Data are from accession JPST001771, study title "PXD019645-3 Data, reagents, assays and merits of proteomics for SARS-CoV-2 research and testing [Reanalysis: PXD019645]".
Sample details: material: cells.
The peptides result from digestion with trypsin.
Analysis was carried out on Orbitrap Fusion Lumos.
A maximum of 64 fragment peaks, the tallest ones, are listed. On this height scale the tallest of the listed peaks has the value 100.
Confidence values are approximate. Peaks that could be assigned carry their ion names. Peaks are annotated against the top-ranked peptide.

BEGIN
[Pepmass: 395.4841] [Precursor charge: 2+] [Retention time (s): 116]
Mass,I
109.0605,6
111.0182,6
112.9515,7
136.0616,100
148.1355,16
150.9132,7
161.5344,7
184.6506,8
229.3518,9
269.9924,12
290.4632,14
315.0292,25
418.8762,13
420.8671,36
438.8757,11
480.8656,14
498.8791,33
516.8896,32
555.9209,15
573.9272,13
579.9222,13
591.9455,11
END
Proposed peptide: unknown